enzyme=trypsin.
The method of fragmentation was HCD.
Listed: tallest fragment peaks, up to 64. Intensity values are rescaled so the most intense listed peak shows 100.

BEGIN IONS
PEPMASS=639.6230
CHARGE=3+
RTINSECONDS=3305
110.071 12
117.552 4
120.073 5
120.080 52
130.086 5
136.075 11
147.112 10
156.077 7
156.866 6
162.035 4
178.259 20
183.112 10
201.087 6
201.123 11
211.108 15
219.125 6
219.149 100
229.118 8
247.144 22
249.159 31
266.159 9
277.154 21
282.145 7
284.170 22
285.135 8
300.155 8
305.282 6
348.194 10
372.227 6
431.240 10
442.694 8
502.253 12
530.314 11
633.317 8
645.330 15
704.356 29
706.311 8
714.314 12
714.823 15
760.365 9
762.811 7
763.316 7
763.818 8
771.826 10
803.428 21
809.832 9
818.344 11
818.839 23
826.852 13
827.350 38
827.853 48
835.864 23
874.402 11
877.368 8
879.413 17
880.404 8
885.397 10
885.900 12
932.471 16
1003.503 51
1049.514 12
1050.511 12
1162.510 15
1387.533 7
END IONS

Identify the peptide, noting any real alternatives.
  FVQDHQSSNNDDVFHK (0.99)

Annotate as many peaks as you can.
219.149	a2
120.080	F immonium
827.853	y14-NH3²⁺ isotope
827.350	y14-NH3²⁺
835.864	y14²⁺
247.144	b2
284.170	y2
645.330	y5
1162.510	y10
826.852	y14-H2O²⁺
885.900	y15²⁺ isotope
110.071	H immonium
714.314	y12²⁺
874.402	y7
530.314	y4
771.826	y13²⁺
147.112	y1
431.240	y3
885.397	y15²⁺
760.365	y6
266.159	y2-H2O
285.135	internal FH
763.818	y13-NH3²⁺ isotope
877.368	b15-NH3²⁺
763.316	y13-NH3²⁺
1387.533	b12
130.086	y1-NH3
Probably co-isolated: YLAEVAAGDDKK (2+), giving b2 277.154, b3 348.194, y6 633.317, y7 704.356, y8 803.428, y9 932.471, y10 1003.503